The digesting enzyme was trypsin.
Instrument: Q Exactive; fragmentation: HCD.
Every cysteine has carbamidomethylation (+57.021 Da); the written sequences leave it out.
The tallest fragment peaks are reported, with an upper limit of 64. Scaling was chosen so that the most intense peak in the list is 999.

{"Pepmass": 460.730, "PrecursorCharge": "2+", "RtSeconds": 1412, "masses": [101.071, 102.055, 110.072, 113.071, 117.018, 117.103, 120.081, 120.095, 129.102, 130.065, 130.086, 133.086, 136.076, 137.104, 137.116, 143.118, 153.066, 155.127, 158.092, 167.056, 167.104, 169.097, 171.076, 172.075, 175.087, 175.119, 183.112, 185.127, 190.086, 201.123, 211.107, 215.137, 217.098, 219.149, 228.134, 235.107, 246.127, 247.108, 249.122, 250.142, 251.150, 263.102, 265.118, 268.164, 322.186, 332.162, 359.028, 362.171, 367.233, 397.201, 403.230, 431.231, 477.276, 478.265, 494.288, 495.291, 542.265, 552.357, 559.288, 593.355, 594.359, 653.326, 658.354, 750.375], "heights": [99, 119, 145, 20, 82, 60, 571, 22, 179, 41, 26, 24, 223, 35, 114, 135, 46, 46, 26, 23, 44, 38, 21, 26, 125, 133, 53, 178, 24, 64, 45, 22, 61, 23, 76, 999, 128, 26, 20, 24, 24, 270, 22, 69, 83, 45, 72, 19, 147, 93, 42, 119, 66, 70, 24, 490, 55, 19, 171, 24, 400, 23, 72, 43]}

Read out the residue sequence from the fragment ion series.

Charge 2+ and m/z 460.730 put the neutral mass of the precursor at 919.445 Da.

y ions: C-terminus first, starting mass water plus a proton (19.018):
y1 185.127: +166.109 = R(+10.01)
y2 332.162: +147.035 = M(+15.99)
y3 431.231: +99.069 = V
y4 559.288: +128.057 = Q
y5 658.354: +99.066 = V
Mass difference, last y ion to MH+: 262.10 = a gap that may be D + F, or M + M (this step gives no order)

For the b series, read from the N-terminus and start from a proton (1.007):
b2 263.102: +262.095 = a gap that may be D + F, or M + M (this step gives no order)
b3 362.171: +99.069 = V

Together the steps give {262.095}VQVM(ox)R(+10), with each open stretch written as its mass.

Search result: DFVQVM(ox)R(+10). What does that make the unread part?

The gap of 262.095 is DF, calculated 262.095.
Its calculated mass is 919.446 Da, and the precursor gives 919.445.

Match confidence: 0.99
Marked peaks: 185.127 y1 +R(+10); 332.162 y2 +M(ox); 431.231 y3 +V; 559.288 y4 +Q; 658.354 y5 +V; 263.102 b2 +DF; 362.171 b3 +V; 268.164 y2-CH4SO; 367.233 y3-CH4SO; 495.291 y4-CH4SO; 542.265 y4-NH3; 594.359 y5-CH4SO; 235.107 a2; 101.071 imm(Q); 120.081 imm(F)